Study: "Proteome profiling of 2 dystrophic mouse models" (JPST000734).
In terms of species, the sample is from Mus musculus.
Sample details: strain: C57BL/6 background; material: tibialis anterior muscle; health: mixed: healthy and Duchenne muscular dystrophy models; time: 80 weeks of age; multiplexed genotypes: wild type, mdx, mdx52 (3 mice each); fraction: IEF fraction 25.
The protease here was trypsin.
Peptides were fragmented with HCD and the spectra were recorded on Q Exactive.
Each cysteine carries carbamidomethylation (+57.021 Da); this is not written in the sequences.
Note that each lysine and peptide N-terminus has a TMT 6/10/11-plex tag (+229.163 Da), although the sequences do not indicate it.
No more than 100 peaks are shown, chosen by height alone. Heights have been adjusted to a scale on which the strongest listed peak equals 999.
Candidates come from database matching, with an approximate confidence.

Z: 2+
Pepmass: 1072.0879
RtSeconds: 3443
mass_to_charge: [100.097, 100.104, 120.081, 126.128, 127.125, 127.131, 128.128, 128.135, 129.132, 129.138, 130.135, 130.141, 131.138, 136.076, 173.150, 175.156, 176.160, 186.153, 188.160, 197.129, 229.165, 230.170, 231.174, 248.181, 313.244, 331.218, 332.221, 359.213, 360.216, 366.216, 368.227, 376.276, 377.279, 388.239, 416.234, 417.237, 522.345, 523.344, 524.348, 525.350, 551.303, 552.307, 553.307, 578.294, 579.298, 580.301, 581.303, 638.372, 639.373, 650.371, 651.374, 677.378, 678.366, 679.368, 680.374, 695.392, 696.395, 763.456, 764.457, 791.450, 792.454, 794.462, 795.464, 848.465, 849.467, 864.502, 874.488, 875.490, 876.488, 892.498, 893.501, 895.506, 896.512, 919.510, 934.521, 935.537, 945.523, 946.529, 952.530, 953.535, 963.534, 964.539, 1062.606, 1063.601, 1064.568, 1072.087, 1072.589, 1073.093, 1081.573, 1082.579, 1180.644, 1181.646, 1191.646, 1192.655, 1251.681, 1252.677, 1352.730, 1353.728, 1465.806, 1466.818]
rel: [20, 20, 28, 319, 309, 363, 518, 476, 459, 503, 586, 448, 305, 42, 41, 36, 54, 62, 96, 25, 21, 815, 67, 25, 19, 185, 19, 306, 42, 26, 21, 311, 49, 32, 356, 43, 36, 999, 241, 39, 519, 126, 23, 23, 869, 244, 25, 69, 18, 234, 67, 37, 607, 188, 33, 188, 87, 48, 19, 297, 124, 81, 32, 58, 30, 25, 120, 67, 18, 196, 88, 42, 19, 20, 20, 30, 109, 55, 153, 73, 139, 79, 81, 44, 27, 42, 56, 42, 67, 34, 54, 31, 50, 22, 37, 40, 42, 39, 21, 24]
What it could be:
1) EGYVLTAVEGTVGDFK | 0.99
Monoisotopic mass: 2142.1614 Da
Explained intensity: 95%
Taxon: Mus musculus
Marked peaks: y(1) 376.276, y(2) 523.344, y(3) 638.372, y(4) 695.392, y(5) 794.462, y(6) 895.506, y(7) 952.530, y(8) 1081.573, y(9) 1180.644, y(10) 1251.681, y(11) 1352.730, y(12) 1465.806, b(1) 359.213, b(2) 416.234, b(3) 579.298, b(4) 678.366, b(5) 791.450, b(6) 892.498, b(7) 963.534, b(8) 1062.606, b(9) 1191.646, y(4)-H2O 677.378, y(7)-H2O 934.521, b(6)-H2O 874.488, b(7)-H2O 945.523, a(1) 331.218, a(2) 388.239, a(3) 551.303, a(4) 650.371, a(5) 763.456, a(6) 864.502, a(7) 935.537, precursor²⁺ 1072.087, F immonium 120.081, Y immonium 136.076, whole tag 230.170, reporter 126.128, reporter 127.125, reporter 127.131, reporter 128.128, reporter 128.135, reporter 129.132, reporter 129.138, reporter 130.135, reporter 130.141, reporter 131.138, whole tag 13C 231.174, a(1) 13C 332.221, b(1) 13C 360.216, y(1) 13C 377.279, b(2) 13C 417.237, y(2) 13C 524.348, y(2) 13C2 525.350, a(3) 13C 552.307, a(3) 13C2 553.307, b(3) 13C 580.301, b(3) 13C2 581.303, y(3) 13C 639.373, a(4) 13C 651.374, b(4) 13C 679.368, b(4) 13C2 680.374, y(4) 13C 696.395, a(5) 13C 764.457, b(5) 13C 792.454, y(5) 13C 795.464, b(6)-H2O 13C 875.490, b(6)-H2O 13C2 876.488, b(6) 13C 893.501, y(6) 13C 896.512, b(7)-H2O 13C 946.529, y(7) 13C 953.535, b(7) 13C 964.539, b(8) 13C 1063.601, precursor²⁺ 13C 1072.589, precursor²⁺ 13C2 1073.093, y(8) 13C 1082.579, y(9) 13C 1181.646, b(9) 13C 1192.655, y(10) 13C 1252.677, y(11) 13C 1353.728, y(12) 13C 1466.818